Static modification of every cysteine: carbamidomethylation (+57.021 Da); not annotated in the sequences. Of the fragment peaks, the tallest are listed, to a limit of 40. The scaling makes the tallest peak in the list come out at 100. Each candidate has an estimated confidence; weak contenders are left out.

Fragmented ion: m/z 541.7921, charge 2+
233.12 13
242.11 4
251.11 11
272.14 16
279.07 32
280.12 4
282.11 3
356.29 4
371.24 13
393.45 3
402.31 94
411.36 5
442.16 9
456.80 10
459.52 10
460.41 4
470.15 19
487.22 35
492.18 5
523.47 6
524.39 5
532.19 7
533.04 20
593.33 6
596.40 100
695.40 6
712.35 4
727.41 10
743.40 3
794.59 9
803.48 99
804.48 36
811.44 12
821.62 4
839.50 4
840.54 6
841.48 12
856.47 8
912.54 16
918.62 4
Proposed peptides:
1) AVANMPGAVPR, 99%
Monoisotopic mass: 1081.5702 Da
Precursor error: -0.6 ppm
Matched intensity: 43%
Backbone bonds with an ion: 7 of 10
Taxon: Bacillus subtilis
Measured neutral mass: 1081.570 Da
Annotated peaks:
b3	242.11
y2	272.14
b4	356.29
y3	371.24
y4	442.16
y9++	456.80
b5-NH3	470.15
b5	487.22
precursor-H2O++	533.04
y6	596.40
b8-NH3	695.40
b8	712.35
y7	727.41
b9	811.44
y8	841.48
y9	912.54

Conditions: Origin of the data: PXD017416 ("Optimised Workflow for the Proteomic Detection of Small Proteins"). The sample was prepared from Bacillus subtilis subsp. subtilis str. 168. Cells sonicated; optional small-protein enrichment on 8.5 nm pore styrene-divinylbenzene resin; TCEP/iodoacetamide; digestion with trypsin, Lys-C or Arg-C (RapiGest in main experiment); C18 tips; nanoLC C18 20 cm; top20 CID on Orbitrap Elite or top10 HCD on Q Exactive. Recorded for this sample: strain: 168 trp+; material: cells; extract: trypsin digest; method: LTQ Orbitrap Elite, CID. Protein digestion was performed with trypsin. MS2 fragmentation method: CID. The fragment scans are low resolution (about ±0.5 m/z).